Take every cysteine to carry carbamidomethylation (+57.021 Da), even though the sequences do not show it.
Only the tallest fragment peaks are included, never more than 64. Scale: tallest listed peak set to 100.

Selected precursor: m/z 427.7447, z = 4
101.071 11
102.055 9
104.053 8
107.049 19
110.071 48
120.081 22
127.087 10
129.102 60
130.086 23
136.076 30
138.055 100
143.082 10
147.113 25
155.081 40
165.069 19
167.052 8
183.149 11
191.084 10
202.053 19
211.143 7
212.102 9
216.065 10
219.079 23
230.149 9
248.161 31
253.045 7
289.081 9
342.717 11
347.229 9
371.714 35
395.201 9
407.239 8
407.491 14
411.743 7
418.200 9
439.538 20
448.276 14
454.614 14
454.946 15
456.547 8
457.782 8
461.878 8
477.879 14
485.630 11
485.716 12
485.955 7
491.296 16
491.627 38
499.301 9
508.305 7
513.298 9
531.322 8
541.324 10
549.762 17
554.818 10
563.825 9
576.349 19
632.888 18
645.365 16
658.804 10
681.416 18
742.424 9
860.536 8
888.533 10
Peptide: AM(ox)QPILRPSIHTVTK (99%)
Modified residues: oxidation on M2 | Monoisotopic mass: 1706.9502 Da | Backbone bonds with an ion: 8 of 14 | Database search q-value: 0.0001 | Source protein: Integrin alpha-L (Itgal, P24063) | Protein positions: 746-760 | Species: Mus musculus | Precursor neutral mass: 1706.950 Da | Residues whose order the peaks leave open: A1-M2, L6-H11
Ions assigned: immonium Q at 101.07, immonium M at 104.05, immonium H at 110.07, y1-H2O+ at 129.10, y1-NH3+ at 130.09, y1+ at 147.11, b2-CH4SO+ at 155.08, a2+ at 191.08, b2+ at 219.08, y2-H2O+ at 230.15, y2+ at 248.16, y3+ at 347.23, parent-CH4SO++++ at 411.74, y4+ at 448.28, y12+++ at 454.61, y12+++ isotope at 454.95, y10++ at 576.35, y11++ at 632.89, y12++ at 681.42

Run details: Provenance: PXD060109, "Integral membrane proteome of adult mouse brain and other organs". The sample is from Mus musculus. Sample details: genotype: wild type; material: spleen; extract: integral membrane fraction (carbonate-extracted); time: adult. Proteolytic enzyme: trypsin.